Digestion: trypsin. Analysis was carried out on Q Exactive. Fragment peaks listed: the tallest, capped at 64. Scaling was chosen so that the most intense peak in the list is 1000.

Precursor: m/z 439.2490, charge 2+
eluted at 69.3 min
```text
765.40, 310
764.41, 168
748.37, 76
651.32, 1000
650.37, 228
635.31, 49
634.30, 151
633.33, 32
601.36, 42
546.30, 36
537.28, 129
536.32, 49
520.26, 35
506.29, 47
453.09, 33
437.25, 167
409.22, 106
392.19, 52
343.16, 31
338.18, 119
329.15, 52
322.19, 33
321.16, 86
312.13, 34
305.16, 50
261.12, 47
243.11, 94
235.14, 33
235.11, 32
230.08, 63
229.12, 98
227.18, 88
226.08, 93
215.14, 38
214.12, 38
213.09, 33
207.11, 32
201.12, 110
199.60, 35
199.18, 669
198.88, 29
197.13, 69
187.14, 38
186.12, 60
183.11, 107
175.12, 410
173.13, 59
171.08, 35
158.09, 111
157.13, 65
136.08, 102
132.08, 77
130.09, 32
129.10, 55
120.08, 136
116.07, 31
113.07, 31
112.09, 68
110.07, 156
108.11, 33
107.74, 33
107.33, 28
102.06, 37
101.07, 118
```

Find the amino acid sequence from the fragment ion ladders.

Precursor m/z = 439.2490, charge = 2+, neutral mass = 876.483 Da.

In the y series, reading runs from the C-terminus and begins at water plus a proton (19.018):
y1 175.12: +156.10 = R
y2 322.19: +147.07 = F
y3 409.22: +87.03 = S
y4 537.28: +128.06 = Q
y5 651.32: +114.04 = N
y6 764.41: +113.09 = L/I
How far from the last y ion to MH+? 113.08 = L/I

LINQSFR matches; calculated mass 876.482 Da. The mass differences alone cannot distinguish L from I.

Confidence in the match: 0.99
Marked peaks: 175.12 is y1, 322.19 is y2, 409.22 is y3, 537.28 is y4, 651.32 is y5, 764.41 is y6, 227.18 is b2, 158.09 is y1-NH3, 305.16 is y2-NH3, 392.19 is y3-NH3, 634.30 is y5-NH3, 199.18 is a2, 207.11 is internal-SF-CO, 235.11 is internal-SF, 243.11 is internal-NQ, 101.07 is immonium Q, 112.09 is immonium R-NH3, 120.08 is immonium F
Probable co-eluting peptide: LDNVVYR/2 at m/z 439.74, with 229.12 is b2, 338.18 is y2, 343.16 is b3, 437.25 is y3, 536.32 is y4, 650.37 is y5